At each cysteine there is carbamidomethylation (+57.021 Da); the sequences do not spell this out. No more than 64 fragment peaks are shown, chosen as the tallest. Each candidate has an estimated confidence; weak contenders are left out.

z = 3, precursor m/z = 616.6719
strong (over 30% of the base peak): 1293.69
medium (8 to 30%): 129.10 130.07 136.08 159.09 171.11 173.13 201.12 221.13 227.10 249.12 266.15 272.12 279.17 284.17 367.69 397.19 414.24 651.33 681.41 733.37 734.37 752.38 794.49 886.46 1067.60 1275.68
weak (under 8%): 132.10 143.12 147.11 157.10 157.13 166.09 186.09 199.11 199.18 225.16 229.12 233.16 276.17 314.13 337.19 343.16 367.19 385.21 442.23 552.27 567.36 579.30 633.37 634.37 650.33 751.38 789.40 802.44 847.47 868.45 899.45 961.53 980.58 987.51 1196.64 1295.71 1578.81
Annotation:
147.11	y1+
284.17	y2+
567.36	y5+
681.41	y6+
794.49	y7+
980.58	y8+
1067.60	y9+
1196.64	y10+
1293.69	y11+
1578.81	y14+
171.11	b2+
385.21	b4+
442.23	b5+
868.45	b9+
129.10	y1-H2O+
1275.68	y11-H2O+
367.19	b4-H2O+
143.12	a2+
414.24	a5+
157.10	internal GV
199.11	internal PE-CO
227.10	internal PE
272.12	internal GVD
314.13	internal PES
159.09	imm(W)
Assignment: LGVDGLPESWLNGLLHK
Assignment confidence: 99%
Runners-up: none close
PTMs: none; Elemental formula: C85H134N22O24; Calculated monoisotopic mass: 1846.9941 Da; Cleavages seen: 13 of 16; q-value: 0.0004; From protein: ADP-ribosylglycohydrolase (NEMVEDRAFT_v1g243600, A7S8N1); Location: 149-165; Species: Nematostella vectensis; Precursor neutral mass: 1846.994 Da

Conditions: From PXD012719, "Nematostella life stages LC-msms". Sample from Nematostella vectensis. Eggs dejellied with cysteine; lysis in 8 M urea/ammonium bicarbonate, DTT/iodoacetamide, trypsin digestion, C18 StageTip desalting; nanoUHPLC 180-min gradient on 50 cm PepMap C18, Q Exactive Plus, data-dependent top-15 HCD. The peptides come from proteins digested with trypsin. Peaks come from MaxQuant's processed lists, in which most multiply charged fragments are given as 1+.